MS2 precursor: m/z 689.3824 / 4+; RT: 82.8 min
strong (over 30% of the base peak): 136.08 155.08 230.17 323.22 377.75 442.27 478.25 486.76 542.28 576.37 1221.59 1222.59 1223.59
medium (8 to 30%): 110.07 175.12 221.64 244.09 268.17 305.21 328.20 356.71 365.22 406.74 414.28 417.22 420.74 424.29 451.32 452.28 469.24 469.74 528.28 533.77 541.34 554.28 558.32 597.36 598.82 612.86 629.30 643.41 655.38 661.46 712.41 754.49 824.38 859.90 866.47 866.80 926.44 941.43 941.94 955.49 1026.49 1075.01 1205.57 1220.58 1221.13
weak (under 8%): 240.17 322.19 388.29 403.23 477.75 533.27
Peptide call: [+304.2071]-K[+304.2071]SLGDDISSETSGDFRK[+304.2071]
ID confidence: low, 60%
Competing matches: something unlisted - low, 40%
What each peak is: cleaved tag 305.21, y3++ 377.75, y1+ 451.32, b6++ 612.86, y3+ 754.49

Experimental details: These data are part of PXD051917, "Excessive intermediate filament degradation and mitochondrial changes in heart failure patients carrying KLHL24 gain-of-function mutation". organism=Homo sapiens. The proteins underwent trypsin digestion. Instrument: Orbitrap Exploris 480 (fragmentation by HCD).